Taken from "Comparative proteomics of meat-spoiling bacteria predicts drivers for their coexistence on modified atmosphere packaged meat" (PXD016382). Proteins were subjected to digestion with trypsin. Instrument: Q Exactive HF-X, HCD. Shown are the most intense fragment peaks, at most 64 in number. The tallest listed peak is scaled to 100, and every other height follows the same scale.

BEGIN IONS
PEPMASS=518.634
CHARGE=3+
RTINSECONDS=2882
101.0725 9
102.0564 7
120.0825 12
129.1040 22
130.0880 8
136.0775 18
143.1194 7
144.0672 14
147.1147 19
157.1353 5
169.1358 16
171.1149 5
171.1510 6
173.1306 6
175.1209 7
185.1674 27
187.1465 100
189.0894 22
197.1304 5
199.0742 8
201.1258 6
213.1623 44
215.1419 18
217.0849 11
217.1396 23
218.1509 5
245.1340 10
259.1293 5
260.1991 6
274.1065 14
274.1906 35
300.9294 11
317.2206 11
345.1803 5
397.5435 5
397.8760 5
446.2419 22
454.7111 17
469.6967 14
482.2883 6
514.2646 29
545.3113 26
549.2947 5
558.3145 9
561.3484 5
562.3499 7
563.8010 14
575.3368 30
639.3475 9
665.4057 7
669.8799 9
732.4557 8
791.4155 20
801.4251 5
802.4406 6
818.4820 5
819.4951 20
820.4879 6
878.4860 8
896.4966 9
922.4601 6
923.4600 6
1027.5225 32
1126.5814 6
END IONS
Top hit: KPNVAEIGSIVGDVR (99%)
Chemical formula: C67H116N20O22 | Intensity explained: 15% | Cleavages seen: 7 of 14 | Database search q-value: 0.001 | From protein: Ribose-phosphate pyrophosphokinase (prs, A0AB35G0R1) | Location: 203-217 | Specificity: one end was not made by the enzyme | Order taken from the database: K1-V4, A5-E6, I7-S9, G12-D13
Peak assignments: imm. E at 102.0564 | y_1 at 175.1209 | y_2 at 274.1906 | y_4 at 446.2419 | y_5 at 545.3113 | y_11^2 at 558.3145 | b_6 at 639.3475 | b_9-18 at 878.4860 | b_9 at 896.4966